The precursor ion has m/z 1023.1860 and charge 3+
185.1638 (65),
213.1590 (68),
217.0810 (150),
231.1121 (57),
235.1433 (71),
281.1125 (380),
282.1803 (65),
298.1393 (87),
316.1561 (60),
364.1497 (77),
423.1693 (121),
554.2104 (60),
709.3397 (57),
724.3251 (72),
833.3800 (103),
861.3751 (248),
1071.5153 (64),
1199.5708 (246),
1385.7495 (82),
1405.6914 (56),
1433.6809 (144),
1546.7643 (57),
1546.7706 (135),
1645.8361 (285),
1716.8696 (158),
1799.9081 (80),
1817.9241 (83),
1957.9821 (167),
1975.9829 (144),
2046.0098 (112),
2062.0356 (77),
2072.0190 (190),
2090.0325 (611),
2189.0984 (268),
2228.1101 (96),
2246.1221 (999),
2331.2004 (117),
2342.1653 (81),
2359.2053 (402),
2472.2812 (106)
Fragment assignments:
185.1638,internal-LV-CO
213.1590,internal-LV
217.0810,internal-SE
235.1433,a2
281.1125,y2
364.1497,internal-SEF
423.1693,b3
554.2104,b4
709.3397,y6
833.3800,a7
861.3751,b7
1071.5153,b9
1199.5708,b10
1405.6914,y14-NH3
1433.6809,b12
1546.7643,b13
1645.8361,b14
1716.8696,b15
1799.9081,b16-H2O
1817.9241,b16
1957.9821,b18-H2O
1975.9829,b18
2062.0356,a19
2072.0190,b19-H2O
2090.0325,b19
2189.0984,b20
2228.1101,b21-H2O
2246.1221,b21
2331.2004,a22
2342.1653,b22-NH3
2359.2053,b22
2472.2812,b23
Hits:
* VYC(+57.02)MVAHPLQPHLVATGTNVGIIVSEFD (confident)
Modified residues: carbamidomethylation on C3
Monoisotopic mass: 3066.5307 Da
Precursor mass error: +1.8 ppm
Explained intensity: 90%
Residues whose order the peaks leave open: V1-C3, V5-H7, P8-L9, P11-H12, G17-T18, V24-E26, F27-D28

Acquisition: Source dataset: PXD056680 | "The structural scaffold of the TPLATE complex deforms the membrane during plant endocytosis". The material is from Arabidopsis thaliana. Digest: trypsin. The spectra were recorded with HCD fragmentation.